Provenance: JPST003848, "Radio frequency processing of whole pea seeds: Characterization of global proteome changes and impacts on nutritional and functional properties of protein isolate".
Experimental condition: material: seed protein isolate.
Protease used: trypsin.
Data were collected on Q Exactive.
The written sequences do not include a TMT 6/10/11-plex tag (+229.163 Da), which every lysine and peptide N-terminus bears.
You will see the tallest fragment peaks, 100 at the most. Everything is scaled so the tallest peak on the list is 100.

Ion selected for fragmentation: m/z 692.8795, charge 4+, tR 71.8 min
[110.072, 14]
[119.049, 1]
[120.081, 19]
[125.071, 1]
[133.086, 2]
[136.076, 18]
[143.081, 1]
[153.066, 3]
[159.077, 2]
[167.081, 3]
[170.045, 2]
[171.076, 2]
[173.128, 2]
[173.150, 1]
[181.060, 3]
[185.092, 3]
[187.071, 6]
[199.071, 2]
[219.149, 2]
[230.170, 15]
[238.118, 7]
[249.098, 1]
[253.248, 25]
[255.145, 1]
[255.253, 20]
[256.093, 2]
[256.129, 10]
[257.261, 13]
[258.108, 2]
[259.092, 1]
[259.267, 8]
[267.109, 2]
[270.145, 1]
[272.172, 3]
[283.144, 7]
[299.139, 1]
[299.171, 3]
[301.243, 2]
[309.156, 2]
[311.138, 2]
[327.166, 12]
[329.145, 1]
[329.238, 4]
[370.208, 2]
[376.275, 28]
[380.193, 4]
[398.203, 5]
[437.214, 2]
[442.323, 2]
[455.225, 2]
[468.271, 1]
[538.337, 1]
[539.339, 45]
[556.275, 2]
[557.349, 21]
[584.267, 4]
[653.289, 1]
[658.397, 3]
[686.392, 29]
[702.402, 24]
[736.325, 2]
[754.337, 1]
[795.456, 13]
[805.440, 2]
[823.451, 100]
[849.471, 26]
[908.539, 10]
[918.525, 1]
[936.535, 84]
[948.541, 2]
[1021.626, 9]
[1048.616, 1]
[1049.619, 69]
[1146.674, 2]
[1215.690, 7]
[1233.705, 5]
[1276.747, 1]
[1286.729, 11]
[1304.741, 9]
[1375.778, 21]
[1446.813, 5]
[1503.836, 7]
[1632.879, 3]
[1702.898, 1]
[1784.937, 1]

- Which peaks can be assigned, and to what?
  y1 +K at 376.275, y2 +Y at 539.339, y3 +Y at 702.402, y4 +F at 849.471, y5 +V at 948.541, b1 +V at 329.238, b2 +I at 442.323, b3 +D at 557.349, b4 +E at 686.392, b5 +H at 823.451, b6 +L at 936.535, b7 +I at 1049.619, b8 +P at 1146.674, b9 +S at 1233.705, b10 +A at 1304.741, b11 +A at 1375.778, b12 +A at 1446.813, b13 +G at 1503.836, b14 +E at 1632.879, b5-H2O at 805.440, b6-H2O at 918.525, b9-H2O at 1215.690, b10-H2O at 1286.729, a1 at 301.243, a4 at 658.397, a5 at 795.456, a6 at 908.539, a7 at 1021.626, a10 at 1276.747, int AA at 143.081, int SA at 159.077, int PS-H2O at 167.081, int PS at 185.092, int GE at 187.071, int PSA-H2O at 238.118, int EH-H2O at 249.098, int PSA at 256.129, int AGE at 258.108, int EH at 267.109, int FY-CO at 283.144, int FY at 311.138, int PSAA at 327.166, int AAGE at 329.145, int EHL at 380.193, int PSAAA at 398.203, int PSAAAG at 455.225, immonium H at 110.072, immonium F at 120.081, immonium Y at 136.076, cleaved tag at 230.170

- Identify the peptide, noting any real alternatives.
  1. VIDEHLIPSAAAGESTVFYYK: 0.99

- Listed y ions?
  y1, y2, y3, y4 and y5.

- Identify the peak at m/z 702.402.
  m/z 702.402 is due to y3, that is, the last 3 residues (YYK), charge 1+.

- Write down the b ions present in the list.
  b1, b2, b3, b4, b5, b6, b7, b8, b9, b10, b11, b12, b13 and b14.

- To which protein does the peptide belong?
  14-3-3 domain-containing protein (KIW84_057614, A0A9D4X6D3, Pisum sativum), residues 106 to 126.